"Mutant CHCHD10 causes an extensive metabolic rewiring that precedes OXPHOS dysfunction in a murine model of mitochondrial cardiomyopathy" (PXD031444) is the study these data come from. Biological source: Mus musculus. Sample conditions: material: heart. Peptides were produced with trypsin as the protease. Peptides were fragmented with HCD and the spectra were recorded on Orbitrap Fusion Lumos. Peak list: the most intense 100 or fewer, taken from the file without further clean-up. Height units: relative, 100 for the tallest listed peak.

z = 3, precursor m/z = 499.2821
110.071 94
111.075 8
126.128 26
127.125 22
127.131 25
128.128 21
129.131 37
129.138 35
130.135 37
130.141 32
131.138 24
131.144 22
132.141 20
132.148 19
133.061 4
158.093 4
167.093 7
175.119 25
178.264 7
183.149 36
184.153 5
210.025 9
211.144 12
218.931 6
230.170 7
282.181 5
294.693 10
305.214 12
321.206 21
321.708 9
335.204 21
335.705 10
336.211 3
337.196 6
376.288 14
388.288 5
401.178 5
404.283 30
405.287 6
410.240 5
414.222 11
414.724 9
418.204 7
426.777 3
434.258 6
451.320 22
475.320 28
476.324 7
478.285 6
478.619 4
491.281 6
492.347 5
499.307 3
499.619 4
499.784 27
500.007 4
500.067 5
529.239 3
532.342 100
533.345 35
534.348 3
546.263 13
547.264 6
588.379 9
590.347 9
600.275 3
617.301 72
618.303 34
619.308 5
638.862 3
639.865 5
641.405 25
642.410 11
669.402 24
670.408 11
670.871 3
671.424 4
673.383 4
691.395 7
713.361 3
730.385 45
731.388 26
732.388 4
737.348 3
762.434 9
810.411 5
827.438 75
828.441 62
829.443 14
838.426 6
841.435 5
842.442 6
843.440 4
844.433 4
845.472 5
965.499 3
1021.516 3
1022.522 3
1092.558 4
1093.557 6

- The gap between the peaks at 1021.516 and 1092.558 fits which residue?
  Subtraction gives 71.042, which matches the residue mass of alanine (A) (71.037).

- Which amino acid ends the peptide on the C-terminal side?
  Arginine, i.e. R.

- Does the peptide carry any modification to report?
  Yes, the peptide is modified: a TMTpro tag on the N-terminus.

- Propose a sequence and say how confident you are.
  [+304.2071]-VAGHPLAQNER (99%)

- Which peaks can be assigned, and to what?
  110.071 imm(H), 111.075 imm(H) isotope, 126.128 reporter, 127.125 reporter, 127.131 reporter, 128.128 reporter, 129.131 reporter, 129.138 reporter, 130.135 reporter, 130.141 reporter, 131.138 reporter, 131.144 reporter, 132.141 reporter, 132.148 reporter, 158.093 y1-NH3+, 175.119 y1+, 183.149 int PL-CO, 184.153 int PL-CO isotope, 211.144 int PL, 282.181 int PLA, 305.214 whole tag, 335.204 b4++, 335.705 b4++ isotope, 376.288 a1+, 401.178 y3-NH3+, 404.283 b1+, 405.287 b1+ isotope, 410.240 int PLAQ, 414.222 y7++, 414.724 y7++ isotope, 418.204 y3+, 475.320 b2+, 476.324 b2+ isotope, 529.239 y4-NH3+, 532.342 b3+, 533.345 b3+ isotope, 534.348 b3+ 2nd isotope, 546.263 y4+, 547.264 y4+ isotope, 600.275 y5-NH3+, 617.301 y5+, 618.303 y5+ isotope, 619.308 y5+ 2nd isotope, 641.405 a4+, 642.410 a4+ isotope, 669.402 b4+, 670.408 b4+ isotope, 713.361 y6-NH3+, 730.385 y6+, 731.388 y6+ isotope, 732.388 y6+ 2nd isotope, 810.411 y7-NH3+, 827.438 y7+, 828.441 y7+ isotope, 829.443 y7+ 2nd isotope, 1021.516 y9+, 1022.522 y9+ isotope, 1092.558 y10+

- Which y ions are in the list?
  y1, y3, y4, y5, y6, y7, y9 and y10.